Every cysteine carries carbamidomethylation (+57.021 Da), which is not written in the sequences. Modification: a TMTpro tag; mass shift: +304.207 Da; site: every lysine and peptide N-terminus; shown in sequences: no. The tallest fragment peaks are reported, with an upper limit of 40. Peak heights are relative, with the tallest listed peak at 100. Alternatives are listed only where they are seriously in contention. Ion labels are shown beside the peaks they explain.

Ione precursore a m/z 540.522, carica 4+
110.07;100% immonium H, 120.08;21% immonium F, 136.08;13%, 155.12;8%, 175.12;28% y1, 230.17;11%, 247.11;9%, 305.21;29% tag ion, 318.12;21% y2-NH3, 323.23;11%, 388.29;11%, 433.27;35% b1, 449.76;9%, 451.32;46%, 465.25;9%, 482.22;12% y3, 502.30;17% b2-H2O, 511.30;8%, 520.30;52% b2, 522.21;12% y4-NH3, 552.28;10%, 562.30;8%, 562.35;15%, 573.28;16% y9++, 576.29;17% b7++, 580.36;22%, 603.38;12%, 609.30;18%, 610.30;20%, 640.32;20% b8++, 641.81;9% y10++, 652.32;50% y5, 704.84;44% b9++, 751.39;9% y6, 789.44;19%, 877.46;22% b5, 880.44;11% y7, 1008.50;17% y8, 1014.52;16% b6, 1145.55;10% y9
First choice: QSIEDHHQEVIGFCR (99%)
Molecular formula: C86[13C]7H144N26[15N]2O29S; Calculated mass: 2158.0550 Da; Backbone bonds with an ion: 10 of 14; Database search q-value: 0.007; Species: Homo sapiens; Precursor neutral mass: 2158.059 Da; Order taken from the database: I3-D5, I11-G12, F13-C14

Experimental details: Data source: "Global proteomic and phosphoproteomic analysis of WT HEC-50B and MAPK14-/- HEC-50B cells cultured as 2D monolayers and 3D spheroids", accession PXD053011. The analysed material came from Homo sapiens. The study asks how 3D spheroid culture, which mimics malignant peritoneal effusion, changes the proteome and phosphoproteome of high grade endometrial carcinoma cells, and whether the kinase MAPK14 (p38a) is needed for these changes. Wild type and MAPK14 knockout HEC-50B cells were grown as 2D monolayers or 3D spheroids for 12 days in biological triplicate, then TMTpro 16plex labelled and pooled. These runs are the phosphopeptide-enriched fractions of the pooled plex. Recorded for this sample: strain: HEC-50B; material: cells; time: 12 days culture; extract: phosphopeptides (Fe-NTA enrichment); mixed conditions: wild type and MAPK14 knockout, 2D monolayer and 3D spheroid; fraction: 2. Cleaved with trypsin. Instrument: Orbitrap Exploris 480, HCD.